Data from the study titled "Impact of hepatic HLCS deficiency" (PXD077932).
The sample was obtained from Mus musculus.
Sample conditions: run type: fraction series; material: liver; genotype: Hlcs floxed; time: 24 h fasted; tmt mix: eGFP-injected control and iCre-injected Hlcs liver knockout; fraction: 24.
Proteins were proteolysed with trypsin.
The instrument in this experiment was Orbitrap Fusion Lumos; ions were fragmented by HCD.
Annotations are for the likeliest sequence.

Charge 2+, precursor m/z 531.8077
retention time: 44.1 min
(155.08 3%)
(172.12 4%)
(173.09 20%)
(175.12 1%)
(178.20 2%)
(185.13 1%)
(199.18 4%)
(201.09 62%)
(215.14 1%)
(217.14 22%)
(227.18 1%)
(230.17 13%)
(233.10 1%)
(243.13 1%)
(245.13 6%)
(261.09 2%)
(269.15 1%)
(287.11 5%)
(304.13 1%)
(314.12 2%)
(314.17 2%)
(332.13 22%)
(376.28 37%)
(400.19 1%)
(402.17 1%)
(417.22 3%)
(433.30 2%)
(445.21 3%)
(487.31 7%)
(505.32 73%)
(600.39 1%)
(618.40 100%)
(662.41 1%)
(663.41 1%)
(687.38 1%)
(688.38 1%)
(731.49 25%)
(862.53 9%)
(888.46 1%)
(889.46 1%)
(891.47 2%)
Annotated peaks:
376.28,y1 +K[TMT6plex]
505.32,y2 +E
618.40,y3 +I
731.49,y4 +I
862.53,y5 +M
201.09,b2 +AE
332.13,b3 +M
445.21,b4 +I
487.31,y2-18
600.39,y3-18
314.12,b3-18
173.09,a2
304.13,a3
417.22,a4
199.18,internal II-28
215.14,internal IE-28
217.14,internal MI-28
227.18,internal II
233.10,internal EM-28
243.13,internal IE
245.13,internal MI
261.09,internal EM
230.17,intact tag
Ranking:
* AEMIIEK[TMT6plex]: secure, 99%
Mods: a TMT 6/10/11-plex tag on K7 | Calculated monoisotopic mass: 1061.5994 Da | Intensity explained: 93% | Backbone bonds with an ion: 5 of 6 | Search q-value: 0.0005 | Taxon: Mus musculus | Measured neutral mass: 1061.601 Da | Order taken from the database: A1-E2